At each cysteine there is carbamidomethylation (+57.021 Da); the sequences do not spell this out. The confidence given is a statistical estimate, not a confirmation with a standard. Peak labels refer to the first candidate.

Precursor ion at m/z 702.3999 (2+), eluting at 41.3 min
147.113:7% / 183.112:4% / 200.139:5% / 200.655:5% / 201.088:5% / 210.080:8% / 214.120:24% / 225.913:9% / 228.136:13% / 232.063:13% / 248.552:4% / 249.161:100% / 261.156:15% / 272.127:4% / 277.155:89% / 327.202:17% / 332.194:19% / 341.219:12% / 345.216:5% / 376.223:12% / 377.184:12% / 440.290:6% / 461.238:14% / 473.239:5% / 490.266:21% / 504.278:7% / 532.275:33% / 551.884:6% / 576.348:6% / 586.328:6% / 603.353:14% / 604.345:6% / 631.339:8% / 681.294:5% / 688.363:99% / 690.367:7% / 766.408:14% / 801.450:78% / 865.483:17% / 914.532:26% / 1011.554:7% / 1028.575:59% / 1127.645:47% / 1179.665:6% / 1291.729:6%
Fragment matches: 147.113 y1, 200.139 internal NL-CO, 201.088 internal AE, 214.120 internal VN, 228.136 internal NL, 249.161 a2, 261.156 y2, 272.127 internal AEA, 277.155 b2, 327.202 internal VNL, 332.194 y3, 341.219 internal NLL, 376.223 b3, 377.184 internal YVN, 440.290 internal VNLL, 461.238 y4, 473.239 b4-NH3, 490.266 b4, 532.275 y5, 586.328 b5-NH3, 603.353 b5, 631.339 y6, 688.363 y7, 801.450 y8, 914.532 y9, 1011.554 y10-NH3, 1028.575 y10, 1127.645 y11
Hits:
#1 LYVNLLGVAEANK: 0.99
Modifications: none
Monoisotopic mass: 1402.7820 Da
Error: +2.3 ppm
Matched intensity: 85%
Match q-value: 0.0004

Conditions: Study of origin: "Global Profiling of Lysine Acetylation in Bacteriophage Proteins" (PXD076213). Digested with trypsin. Mass spectrometer: Q Exactive HF. Fragmentation method: HCD.